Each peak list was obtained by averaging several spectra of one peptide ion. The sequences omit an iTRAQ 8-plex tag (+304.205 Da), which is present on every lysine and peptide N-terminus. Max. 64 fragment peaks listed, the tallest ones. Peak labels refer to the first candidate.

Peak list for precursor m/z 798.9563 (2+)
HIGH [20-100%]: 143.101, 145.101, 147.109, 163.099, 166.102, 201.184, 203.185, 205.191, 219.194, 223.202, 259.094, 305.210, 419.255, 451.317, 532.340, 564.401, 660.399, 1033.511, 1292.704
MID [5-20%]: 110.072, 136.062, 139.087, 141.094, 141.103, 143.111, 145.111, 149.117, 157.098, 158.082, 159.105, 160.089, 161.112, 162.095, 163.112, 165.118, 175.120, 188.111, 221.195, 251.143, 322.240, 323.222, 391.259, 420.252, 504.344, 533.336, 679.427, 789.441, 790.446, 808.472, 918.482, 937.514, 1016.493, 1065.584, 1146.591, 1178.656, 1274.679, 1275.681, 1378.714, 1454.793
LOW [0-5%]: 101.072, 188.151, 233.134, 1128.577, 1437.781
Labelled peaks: 451.317 is y1 +K, 564.401 is y2 +I, 679.427 is y3 +D, 808.472 is y4 +E, 937.514 is y5 +E, 1178.656 is y7 +LQ, 419.255 is b1 +N, 532.340 is b2 +L, 660.399 is b3 +Q, 789.441 is b4 +E, 918.482 is b5 +E, 1033.511 is b6 +D, 1146.591 is b7 +I, 1016.493 is b6-NH3, 1128.577 is b7-H2O, 391.259 is a1, 504.344 is a2, 790.446 is precursor-NH3++, 101.072 is immonium Q, 305.210 is cleaved tag, 420.252 is b1 M+1, 533.336 is b2 M+1
Peptide call: NLQEEDIK
Probability: 0.99
Modified residues: only the fixed ones; Calculated mass: 1595.8980 Da; Bond coverage: 7 of 7; Protein's organism: Escherichia coli; Stretches of unproven order: none

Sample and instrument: The analysed material came from Escherichia coli. Dissociation method: HCD.